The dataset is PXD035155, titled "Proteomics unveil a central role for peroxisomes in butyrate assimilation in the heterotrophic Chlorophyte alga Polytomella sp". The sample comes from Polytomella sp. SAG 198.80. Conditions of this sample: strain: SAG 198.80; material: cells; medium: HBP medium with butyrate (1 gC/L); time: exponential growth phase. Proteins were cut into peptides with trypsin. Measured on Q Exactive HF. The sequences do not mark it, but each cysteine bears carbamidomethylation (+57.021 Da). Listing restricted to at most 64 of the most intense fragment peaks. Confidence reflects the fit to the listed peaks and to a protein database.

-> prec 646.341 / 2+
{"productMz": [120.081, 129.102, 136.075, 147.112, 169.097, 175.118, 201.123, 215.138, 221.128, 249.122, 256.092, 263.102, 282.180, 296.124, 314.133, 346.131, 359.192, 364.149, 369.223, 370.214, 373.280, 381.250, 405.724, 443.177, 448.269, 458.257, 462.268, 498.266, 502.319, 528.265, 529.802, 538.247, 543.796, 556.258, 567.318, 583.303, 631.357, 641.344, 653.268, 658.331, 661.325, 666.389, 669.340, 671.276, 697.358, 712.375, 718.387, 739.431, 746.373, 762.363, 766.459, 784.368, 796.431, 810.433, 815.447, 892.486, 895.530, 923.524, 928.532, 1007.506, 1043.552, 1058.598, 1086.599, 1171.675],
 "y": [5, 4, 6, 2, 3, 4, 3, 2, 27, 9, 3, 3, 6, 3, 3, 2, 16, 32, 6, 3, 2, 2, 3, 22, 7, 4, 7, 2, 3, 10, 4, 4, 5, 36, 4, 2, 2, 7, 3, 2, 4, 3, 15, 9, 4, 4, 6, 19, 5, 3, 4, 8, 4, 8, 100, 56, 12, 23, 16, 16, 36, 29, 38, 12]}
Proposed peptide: TFDLPSEEIIK - 99%
PTMs: none
Elemental formula: C59H94N12O20
Calculated mass: 1290.6707 Da
Backbone bonds with an ion: 8 of 10
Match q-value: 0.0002
Precursor neutral mass: 1290.667 Da
Order not shown by the fragments: T1-F2
Marked peaks:
mz,ion
120.081,immonium F
129.102,y1-H2O
147.112,y1
221.128,a2
249.122,b2
296.124,internal PSE-H2O
314.133,internal PSE
364.149,b3
373.280,y3
443.177,internal PSEE
502.319,y4
556.258,internal PSEEI
631.357,y5
661.325,b6
669.340,internal PSEEII
718.387,y6
815.447,y7
928.532,y8
1043.552,y9